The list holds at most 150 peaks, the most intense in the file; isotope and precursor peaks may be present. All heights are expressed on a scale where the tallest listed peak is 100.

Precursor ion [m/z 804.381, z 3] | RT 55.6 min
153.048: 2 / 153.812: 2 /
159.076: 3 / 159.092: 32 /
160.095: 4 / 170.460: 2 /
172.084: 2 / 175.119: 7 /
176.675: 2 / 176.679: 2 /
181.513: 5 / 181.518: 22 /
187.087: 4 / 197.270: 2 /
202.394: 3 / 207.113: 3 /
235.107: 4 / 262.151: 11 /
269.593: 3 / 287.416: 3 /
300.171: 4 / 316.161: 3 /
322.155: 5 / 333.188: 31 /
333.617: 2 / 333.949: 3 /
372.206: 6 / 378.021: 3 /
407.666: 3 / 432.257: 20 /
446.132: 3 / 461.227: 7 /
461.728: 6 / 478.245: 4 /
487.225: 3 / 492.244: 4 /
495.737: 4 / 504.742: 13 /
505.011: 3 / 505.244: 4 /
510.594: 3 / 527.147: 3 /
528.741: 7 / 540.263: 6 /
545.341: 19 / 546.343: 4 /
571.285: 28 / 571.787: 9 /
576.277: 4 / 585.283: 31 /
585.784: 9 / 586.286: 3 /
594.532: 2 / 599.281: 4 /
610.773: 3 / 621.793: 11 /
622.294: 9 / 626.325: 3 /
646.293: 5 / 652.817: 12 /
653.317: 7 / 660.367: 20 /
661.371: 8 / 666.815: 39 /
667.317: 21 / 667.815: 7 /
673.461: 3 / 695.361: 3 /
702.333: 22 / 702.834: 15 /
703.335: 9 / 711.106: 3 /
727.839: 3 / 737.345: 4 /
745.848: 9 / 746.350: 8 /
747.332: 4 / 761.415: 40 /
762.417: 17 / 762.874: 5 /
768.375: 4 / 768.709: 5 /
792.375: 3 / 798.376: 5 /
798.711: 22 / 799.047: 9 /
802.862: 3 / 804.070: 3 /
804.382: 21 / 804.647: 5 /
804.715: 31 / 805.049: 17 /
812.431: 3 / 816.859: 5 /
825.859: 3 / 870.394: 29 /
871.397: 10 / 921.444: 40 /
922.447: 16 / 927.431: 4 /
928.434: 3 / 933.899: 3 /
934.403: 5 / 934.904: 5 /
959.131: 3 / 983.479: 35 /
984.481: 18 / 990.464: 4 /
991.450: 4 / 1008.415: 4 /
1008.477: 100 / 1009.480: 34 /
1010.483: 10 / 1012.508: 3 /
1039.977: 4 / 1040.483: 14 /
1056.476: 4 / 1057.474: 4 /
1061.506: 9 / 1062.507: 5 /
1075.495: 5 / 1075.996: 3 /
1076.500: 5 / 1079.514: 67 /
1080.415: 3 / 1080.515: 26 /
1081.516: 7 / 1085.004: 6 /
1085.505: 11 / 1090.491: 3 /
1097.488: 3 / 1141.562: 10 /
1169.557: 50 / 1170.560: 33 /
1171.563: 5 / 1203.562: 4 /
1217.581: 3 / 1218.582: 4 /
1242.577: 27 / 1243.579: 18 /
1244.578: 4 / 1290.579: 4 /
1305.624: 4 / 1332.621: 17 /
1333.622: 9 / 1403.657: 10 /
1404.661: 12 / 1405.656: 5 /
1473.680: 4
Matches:
  LEDGRPSDLWYASC[Carbamidomethyl]TDLVASR | confident
Formula: C103H159N29O36S | Matched intensity: 83% | Backbone bonds with an ion: 15 of 20 | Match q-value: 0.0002 | Protein: Flagella associated protein 234 (FAP234, U3U3P6) | Protein positions: 391-411 | Taxon: Chlamydomonas reinhardtii | Observed mass: 2410.121 Da | Order taken from the database: L1-E2, D3-R5, P6-D8
Fragment ions: 175.119 y1, 262.151 y2, 333.188 y3, 432.257 y4, 545.341 y5, 660.367 y6, 761.415 y7, 921.444 y8, 461.227 y8²⁺, 1008.477 y9, 504.742 y9²⁺, 1079.514 y10, 540.263 y10²⁺, 1242.577 y11, 621.793 y11²⁺, 1085.004 y19²⁺, 571.285 b5, 870.394 b8, 983.479 b9, 492.244 b9²⁺, 1169.557 b10, 585.283 b10²⁺, 1332.621 b11, 666.815 b11²⁺, 1403.657 b12, 702.333 b12²⁺, 745.848 b13²⁺, 825.859 b14²⁺, 933.899 b16²⁺, 1039.977 b18²⁺, 1075.495 b19²⁺, 316.161 y3-NH3, 372.206 y7-H2O²⁺, 990.464 y9-H2O, 991.450 y9-NH3, 495.737 y9-H2O²⁺, 1061.506 y10-H2O, 1076.500 y19-NH3²⁺, 576.277 b10-H2O²⁺, 816.859 b14-H2O²⁺, 1141.562 a10, 798.376 precursor-H2O³⁺, 798.711 precursor-NH3³⁺, 804.382 precursor³⁺, 159.076 AS internal, 207.113 YA-CO internal, 235.107 YA internal, 300.171 LW internal, 599.281 PSDLW internal, 159.092 imm W, 160.095 imm W iso1, 461.728 y8²⁺ iso1, 505.244 y9²⁺ iso1, 546.343 y5 iso1, 585.784 b10²⁺ iso1, 586.286 b10²⁺ iso2, 622.294 y11²⁺ iso1, 661.371 y6 iso1, 667.317 b11²⁺ iso1, 667.815 b11²⁺ iso2, 702.834 b12²⁺ iso1, 703.335 b12²⁺ iso2, 746.350 b13²⁺ iso1, 762.417 y7 iso1, 799.047 precursor-NH3³⁺ iso1, 804.715 precursor³⁺ iso1, 805.049 precursor³⁺ iso2, 871.397 b8 iso1, 922.447 y8 iso1, 934.403 b16²⁺ iso1, 934.904 b16²⁺ iso2, 984.481 b9 iso1, 1009.480 y9 iso1, 1010.483 y9 iso2, 1062.507 y10-H2O iso1, 1075.996 b19²⁺ iso1, 1080.515 y10 iso1, 1081.516 y10 iso2, 1085.505 y19²⁺ iso1, 1170.560 b10 iso1, 1171.563 b10 iso2, 1243.579 y11 iso1, 1244.578 y11 iso2, 1333.622 b11 iso1, 1404.661 b12 iso1, 1405.656 b12 iso2

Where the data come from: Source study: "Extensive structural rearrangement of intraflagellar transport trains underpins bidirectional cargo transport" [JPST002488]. Species: Chlamydomonas reinhardtii. The sample: strain: CC-4422 (dhc1b-3, mt+); genotype: dhc1b-3 temperature-sensitive dynein-2 heavy chain mutant; material: cilia; treatment: 34 °C for 10 hours, in situ DSSO cross-linking; medium: Tris-acetate-phosphate (TAP); extract: DSSO cross-linked peptides, size exclusion chromatography fraction; fraction: SEC C4. The enzyme used for digestion was trypsin. For these measurements the instrument was Orbitrap Eclipse.